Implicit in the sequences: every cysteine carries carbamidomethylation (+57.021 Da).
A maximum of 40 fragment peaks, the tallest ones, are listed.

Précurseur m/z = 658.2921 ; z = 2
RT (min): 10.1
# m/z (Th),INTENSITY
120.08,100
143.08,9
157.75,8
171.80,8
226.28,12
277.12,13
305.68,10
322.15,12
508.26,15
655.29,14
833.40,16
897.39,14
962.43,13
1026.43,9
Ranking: {"AAFENQM[+15.9949]SVM[+15.9949]R": "almost certain"}
Calculated mass: 1314.5697 Da | Precursor mass error: -0.0 ppm | Intensity explained: 85% | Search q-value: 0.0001 | Protein match: Phosphatidylinositol 4-kinase type 2-beta (Pi4k2b, Q8CBQ5) | Location: 400-410
Peak annotations: 120.08 = Imm-F, 833.40 = y7-CH4SO+, 508.26 = y4+, 655.29 = y5+, 897.39 = y7+, 962.43 = y8-CH4SO+, 277.12 = FE internal, 322.15 = y2+, 1026.43 = y8+, 143.08 = b2+

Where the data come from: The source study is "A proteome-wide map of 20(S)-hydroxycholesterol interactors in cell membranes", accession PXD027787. organism=Mus musculus. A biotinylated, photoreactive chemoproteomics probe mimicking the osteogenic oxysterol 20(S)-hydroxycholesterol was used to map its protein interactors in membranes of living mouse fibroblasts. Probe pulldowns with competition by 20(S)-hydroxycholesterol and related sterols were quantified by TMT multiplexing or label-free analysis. Recorded for this sample: strain: NIH3T3; material: cell lysate; extract: biotinylated 20(S)-hydroxycholesterol probe pulldown. The proteins had been digested by trypsin. The data were collected using HCD fragmentation.